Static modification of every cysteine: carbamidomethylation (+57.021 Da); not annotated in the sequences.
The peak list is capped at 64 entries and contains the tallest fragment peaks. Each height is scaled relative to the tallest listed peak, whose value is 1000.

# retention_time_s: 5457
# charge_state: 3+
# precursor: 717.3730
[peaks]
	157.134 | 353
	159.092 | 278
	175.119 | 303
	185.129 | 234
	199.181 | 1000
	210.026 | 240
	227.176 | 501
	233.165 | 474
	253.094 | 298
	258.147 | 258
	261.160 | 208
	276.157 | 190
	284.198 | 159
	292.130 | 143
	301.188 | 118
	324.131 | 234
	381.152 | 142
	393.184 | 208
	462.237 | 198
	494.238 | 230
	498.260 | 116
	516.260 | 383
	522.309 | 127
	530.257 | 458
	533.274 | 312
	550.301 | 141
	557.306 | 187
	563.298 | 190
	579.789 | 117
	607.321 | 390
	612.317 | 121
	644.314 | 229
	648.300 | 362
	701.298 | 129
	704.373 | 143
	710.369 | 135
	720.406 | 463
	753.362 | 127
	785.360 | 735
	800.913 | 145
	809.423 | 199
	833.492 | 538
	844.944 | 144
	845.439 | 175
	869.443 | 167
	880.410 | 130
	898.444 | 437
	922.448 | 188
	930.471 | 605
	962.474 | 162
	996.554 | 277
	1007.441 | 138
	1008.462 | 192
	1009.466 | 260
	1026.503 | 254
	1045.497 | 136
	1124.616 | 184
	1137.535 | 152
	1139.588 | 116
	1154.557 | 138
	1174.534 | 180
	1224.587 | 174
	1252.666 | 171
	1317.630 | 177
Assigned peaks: 276.16: y2 +EK, 462.24: y3 +W, 533.27: y4 +A, 648.30: y5 +D, 785.36: y6 +H, 393.18: y6²⁺, 898.44: y7 +L, 1026.50: y8 +Q, 1154.56: y9 +Q, 1317.63: y10 +Y, 800.91: y13²⁺ +GLL, 869.44: y14²⁺ +H, 962.47: y16²⁺ +AD, 227.18: b2 +LL, 550.30: b5 +ADH, 607.32: b6 +G, 720.41: b7 +L, 833.49: b8 +L, 996.55: b9 +Y, 1124.62: b10 +Q, 1252.67: b11 +Q, 809.42: b14²⁺ +LHD, 844.94: b15²⁺ +A, 258.15: y2-H2O, 1137.54: y9-NH3, 199.18: a2, 522.31: a5, 157.13: internal LA-CO, 185.13: internal LA, 253.09: internal DH, 284.20: internal GLL, 292.13: internal YQ, 324.13: internal ADH, 381.15: internal ADHG, 494.24: internal QLHD, 159.09: W immonium, 845.44: b15²⁺ M+1
Proposed peptide: LLADHGLLYQQLHDAWEK [high]
PTMs: none
Backbone bonds with an ion: 14 of 17
Protein's organism: Bombyx mori
Precursor neutral mass: 2149.097 Da
Order taken from the database: A3-D4, E17-K18

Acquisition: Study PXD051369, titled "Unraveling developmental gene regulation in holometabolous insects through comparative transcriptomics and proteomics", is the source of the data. The sample comes from Bombyx mori. Conditions of this sample: material: whole animal; time: egg, freshly laid (white); stage: egg. For digestion, trypsin was used. Fragmentation: HCD; instrument: Orbitrap Exploris 480.